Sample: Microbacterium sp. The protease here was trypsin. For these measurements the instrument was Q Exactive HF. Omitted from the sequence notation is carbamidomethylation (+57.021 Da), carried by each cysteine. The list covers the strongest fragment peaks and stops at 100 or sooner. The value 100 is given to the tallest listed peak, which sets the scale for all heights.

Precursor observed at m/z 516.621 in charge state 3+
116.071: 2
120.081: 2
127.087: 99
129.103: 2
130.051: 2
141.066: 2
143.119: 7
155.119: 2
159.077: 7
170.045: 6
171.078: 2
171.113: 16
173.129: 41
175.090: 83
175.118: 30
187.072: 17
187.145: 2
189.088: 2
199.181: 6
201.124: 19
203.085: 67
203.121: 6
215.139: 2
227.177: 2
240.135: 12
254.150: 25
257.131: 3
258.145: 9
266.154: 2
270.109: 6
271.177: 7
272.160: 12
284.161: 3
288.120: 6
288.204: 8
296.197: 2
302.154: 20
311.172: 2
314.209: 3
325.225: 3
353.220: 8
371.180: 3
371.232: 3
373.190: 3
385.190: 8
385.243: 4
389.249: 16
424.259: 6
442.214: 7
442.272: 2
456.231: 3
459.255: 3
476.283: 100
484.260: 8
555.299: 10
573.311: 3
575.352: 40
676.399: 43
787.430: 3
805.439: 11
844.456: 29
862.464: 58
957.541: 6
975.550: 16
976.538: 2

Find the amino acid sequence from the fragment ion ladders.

Precursor (3+) at m/z 516.621: neutral mass 1546.841 Da.

y series, C-terminal end first, starting from the mass of water plus a proton (19.018):
y1 175.118: +156.100 = R
y2 288.204: +113.086 = L/I
y3 389.249: +101.045 = T
y4 476.283: +87.034 = S
y5 575.352: +99.069 = V
y6 676.399: +101.047 = T
y7 805.439: +129.040 = E
y8 862.464: +57.025 = G
y9 975.550: +113.086 = L/I
Taking the last y ion from MH+ leaves 572.30 = residues left unassigned

b ladder, starting at 1.007 for a proton, read from the N-terminus:
b2 203.085: +202.078 = possibly A + M, or D + S, or T + T
b3 302.154: +99.069 = V
b4 373.190: +71.036 = A
b6 573.311: +200.121 = possibly L/I + S, or T + V

Result: {202.078}VA{200.121}LGETVSTLR, incomplete where a mass is shown. L = Leu or Ile.

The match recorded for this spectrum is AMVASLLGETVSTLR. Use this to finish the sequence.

AM accounts for the 202.078 gap (calc. 202.078).
SL accounts for the 200.121 gap (calc. 200.116).
The peptide's calculated mass is 1546.839 Da.

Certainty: 99%
Identified fragments: 141.066 (internal-AS-H2O) | 143.119 (internal-VA-CO) | 159.077 (internal-AS) | 171.078 (internal-ST-H2O) | 171.113 (internal-VA) | 173.129 (internal-SL-CO) | 175.090 (a2) | 175.118 (y1) | 187.072 (internal-GE) | 187.145 (internal-TL-CO) | 189.088 (internal-ST) | 199.181 (internal-LL-CO) | 201.124 (internal-SL) | 203.085 (b2) | 215.139 (internal-TL) | 227.177 (internal-LL) | 240.135 (internal-VAS-H2O) | 254.150 (internal-ASL-H2O) | 258.145 (internal-VAS) | 270.109 (internal-GET-H2O) | 271.177 (y2-NH3) | 272.160 (internal-ASL) | 288.120 (internal-GET) | 288.204 (y2) | 296.197 (internal-SLL-H2O) | 302.154 (b3) | 314.209 (internal-SLL) | 371.232 (internal-VASL) | 373.190 (b4) | 385.243 (internal-ASLL) | 389.249 (y3) | 442.214 (b5-H2O) | 459.255 (y4-NH3) | 476.283 (y4) | 555.299 (b6-H2O) | 573.311 (b6) | 575.352 (y5) | 676.399 (y6) | 787.430 (y7-H2O) | 805.439 (y7) | 844.456 (y8-H2O) | 862.464 (y8) | 957.541 (y9-H2O) | 975.550 (y9)